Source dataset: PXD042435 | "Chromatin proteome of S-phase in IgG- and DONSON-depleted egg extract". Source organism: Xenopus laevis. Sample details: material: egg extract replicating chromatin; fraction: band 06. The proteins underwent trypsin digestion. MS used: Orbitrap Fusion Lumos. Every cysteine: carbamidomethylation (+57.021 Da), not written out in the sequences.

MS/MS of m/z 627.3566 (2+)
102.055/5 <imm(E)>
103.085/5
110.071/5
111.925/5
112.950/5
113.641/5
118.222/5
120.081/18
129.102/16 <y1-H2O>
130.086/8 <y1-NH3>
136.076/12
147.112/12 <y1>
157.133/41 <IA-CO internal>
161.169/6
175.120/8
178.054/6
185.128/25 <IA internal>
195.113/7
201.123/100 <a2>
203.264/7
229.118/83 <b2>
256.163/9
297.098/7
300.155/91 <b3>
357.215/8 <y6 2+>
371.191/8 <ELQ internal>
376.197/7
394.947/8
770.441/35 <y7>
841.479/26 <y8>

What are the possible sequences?
DIALAGPELQVK
Confidence: firm, 99%

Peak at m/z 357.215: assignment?
Assignment for m/z 357.215: y6 2+, i.e. the last 6 residues (PELQVK), charge 2+.

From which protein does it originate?
Major vault protein (mvp, Q6PF69), residues 796 to 807 (not unique: other genes encoding it, 2).

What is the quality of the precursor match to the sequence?
The calculated m/z is 627.3586, so the error is -3.2 ppm.